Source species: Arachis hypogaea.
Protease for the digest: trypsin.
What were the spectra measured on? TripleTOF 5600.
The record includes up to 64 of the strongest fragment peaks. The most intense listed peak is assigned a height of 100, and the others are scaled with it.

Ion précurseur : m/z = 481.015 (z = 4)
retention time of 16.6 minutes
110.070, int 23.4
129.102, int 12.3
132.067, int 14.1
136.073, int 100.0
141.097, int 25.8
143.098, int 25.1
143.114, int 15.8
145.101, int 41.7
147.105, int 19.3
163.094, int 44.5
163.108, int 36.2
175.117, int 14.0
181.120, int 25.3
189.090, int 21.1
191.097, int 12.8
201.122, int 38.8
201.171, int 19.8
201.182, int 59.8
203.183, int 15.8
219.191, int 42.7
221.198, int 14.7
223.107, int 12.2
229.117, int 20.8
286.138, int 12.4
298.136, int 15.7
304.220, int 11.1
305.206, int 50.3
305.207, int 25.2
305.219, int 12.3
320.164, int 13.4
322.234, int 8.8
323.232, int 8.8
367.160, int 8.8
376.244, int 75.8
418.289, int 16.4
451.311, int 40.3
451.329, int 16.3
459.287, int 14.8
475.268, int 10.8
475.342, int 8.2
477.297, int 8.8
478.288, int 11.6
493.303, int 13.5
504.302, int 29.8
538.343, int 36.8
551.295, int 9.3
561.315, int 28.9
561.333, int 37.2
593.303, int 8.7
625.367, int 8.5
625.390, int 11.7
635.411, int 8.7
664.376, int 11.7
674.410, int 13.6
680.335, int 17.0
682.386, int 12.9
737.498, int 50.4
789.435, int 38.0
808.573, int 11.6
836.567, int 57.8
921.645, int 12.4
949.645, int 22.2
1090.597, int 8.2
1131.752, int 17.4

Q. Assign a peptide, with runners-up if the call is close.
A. [iTRAQ8plex]-AQGIDLSSYGSSK[iTRAQ8plex] 99%

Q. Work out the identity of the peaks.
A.
136.07: imm Y
286.14: internal GID
305.21: tag ion
376.24: b1
451.31: y1
504.30: b2
538.34: y2
561.33: b3
625.39: y3
664.38: y4-H2O
674.41: b4
682.39: y4
789.44: b5

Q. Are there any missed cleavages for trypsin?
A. It has none.